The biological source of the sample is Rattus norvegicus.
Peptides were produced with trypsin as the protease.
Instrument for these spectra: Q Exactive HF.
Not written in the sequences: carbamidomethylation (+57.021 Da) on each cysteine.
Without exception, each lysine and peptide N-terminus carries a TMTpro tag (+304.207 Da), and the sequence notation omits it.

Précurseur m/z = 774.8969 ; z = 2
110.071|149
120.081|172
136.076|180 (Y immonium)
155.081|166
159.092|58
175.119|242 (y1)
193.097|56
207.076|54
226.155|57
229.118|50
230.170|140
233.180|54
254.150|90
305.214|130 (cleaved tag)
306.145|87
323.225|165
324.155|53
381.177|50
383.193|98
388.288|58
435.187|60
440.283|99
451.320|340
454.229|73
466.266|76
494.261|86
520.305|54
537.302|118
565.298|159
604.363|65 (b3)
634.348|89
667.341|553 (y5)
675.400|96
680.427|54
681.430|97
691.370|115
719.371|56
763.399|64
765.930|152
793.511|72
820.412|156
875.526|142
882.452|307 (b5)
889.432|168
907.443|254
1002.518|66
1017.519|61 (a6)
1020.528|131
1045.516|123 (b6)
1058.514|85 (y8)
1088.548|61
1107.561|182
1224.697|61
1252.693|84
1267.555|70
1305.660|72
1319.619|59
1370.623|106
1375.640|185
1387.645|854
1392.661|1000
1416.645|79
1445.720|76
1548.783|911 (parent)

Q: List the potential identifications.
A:
- GELYDYISER, probability 99%

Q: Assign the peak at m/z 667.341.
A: m/z 667.341 is labelled y5, which refers to the last 5 residues (YISER), charge 1+.